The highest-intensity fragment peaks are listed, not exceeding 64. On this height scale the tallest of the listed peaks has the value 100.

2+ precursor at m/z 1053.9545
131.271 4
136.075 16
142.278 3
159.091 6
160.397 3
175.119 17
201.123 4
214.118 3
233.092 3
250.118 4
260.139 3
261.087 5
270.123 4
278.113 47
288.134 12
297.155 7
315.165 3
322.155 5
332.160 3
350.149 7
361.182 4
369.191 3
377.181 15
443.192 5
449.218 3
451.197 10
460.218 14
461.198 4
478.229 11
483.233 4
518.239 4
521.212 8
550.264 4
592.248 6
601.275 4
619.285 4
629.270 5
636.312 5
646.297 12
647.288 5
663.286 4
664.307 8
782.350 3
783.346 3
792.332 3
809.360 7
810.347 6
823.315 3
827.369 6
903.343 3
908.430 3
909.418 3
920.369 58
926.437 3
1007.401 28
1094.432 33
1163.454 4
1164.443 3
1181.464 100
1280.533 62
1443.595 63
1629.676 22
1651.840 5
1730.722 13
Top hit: YNVTWYVSSSPC(cam)AAC(cam)ADR
ID confidence: secure, 99%
Lower-ranked matches: nothing close
PTMs: carbamidomethylation on C12 and carbamidomethylation on C15; Elemental formula: C90H131N25O30S2; Precursor error: +0.4 ppm; Share of listed intensity explained: 91%; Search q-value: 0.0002; Protein match: C->U-editing enzyme APOBEC-2 (APOBEC2, Q9Y235); Location: 117-134; Measured neutral mass: 2105.894 Da; Residues the ladder does not order: Y1-N2, A16-D17
Fragment annotation: Imm-Y = 136.075, Imm-W = 159.091, y(1) = 175.119, int. VT = 201.123, int. NV = 214.118, a(2) = 250.118, int. TW-CO = 260.139, b(2)-NH3 = 261.087, int. TW-H2O = 270.123, b(2) = 278.113, int. TW = 288.134, int. NVT-H2O = 297.155, int. NVT = 315.165, int. WY-CO = 322.155, int. WY = 350.149, y(3) = 361.182, b(3) = 377.181, int. WYV = 449.218, int. TWY = 451.197, b(4)-H2O = 460.218, b(4)-NH3 = 461.198, b(4) = 478.229, y(4) = 521.212, int. VTWY = 550.264, y(5) = 592.248, a(5) = 636.312, b(5)-H2O = 646.297, y(6) = 663.286, b(5) = 664.307, b(6)-H2O = 809.360, b(6)-NH3 = 810.347, y(7) = 823.315, b(6) = 827.369, y(8)-NH3 = 903.343, b(7)-H2O = 908.430, b(7)-NH3 = 909.418, y(8) = 920.369, b(7) = 926.437, y(9) = 1007.401, y(10) = 1094.432, y(11)-H2O = 1163.454, y(11)-NH3 = 1164.443, y(11) = 1181.464, y(12) = 1280.533, y(13) = 1443.595, y(14) = 1629.676, y(15) = 1730.722

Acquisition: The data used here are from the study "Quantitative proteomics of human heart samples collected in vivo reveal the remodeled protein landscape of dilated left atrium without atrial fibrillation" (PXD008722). Organism(s): Homo sapiens. Experimental condition: material: right atrium biopsy; clinical group: mitral valve regurgitation; fraction: 3. The sample was digested using trypsin. The peptide ions were fragmented by HCD; the mass spectrometer was Q Exactive.